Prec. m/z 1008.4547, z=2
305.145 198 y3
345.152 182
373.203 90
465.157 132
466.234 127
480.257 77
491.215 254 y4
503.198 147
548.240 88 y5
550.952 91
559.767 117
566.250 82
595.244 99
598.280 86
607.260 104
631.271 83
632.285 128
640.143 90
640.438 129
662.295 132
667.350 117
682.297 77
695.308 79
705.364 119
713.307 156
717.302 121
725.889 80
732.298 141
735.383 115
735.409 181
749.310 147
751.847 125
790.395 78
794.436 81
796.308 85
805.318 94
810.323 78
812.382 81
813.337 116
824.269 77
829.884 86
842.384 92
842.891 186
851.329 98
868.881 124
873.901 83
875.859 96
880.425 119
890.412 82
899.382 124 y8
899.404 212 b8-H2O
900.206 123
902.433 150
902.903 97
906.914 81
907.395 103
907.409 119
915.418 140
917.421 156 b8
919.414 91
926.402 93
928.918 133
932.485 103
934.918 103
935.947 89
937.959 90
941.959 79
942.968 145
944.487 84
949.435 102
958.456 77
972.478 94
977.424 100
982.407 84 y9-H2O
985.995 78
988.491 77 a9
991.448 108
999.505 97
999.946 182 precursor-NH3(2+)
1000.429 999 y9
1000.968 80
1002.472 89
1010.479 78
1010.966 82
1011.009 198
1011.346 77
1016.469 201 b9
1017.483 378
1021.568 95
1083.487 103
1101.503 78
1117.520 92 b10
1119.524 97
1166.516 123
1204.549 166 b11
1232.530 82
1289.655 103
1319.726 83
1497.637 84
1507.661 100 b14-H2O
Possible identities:
- LVSSPC(+57.02)C(+57.02)IVTSTYGWTAN (fairly high)
Theoretical neutral mass: 2014.9128 Da; Mass error: -8.9 ppm; Matched intensity: 24%

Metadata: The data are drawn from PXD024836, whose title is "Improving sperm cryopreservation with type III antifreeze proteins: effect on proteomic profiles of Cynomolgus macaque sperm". Sample details: organism: Macaca fascicularis; material: sperm. The enzyme used for digestion was trypsin. The instrument in this experiment was timsTOF Pro.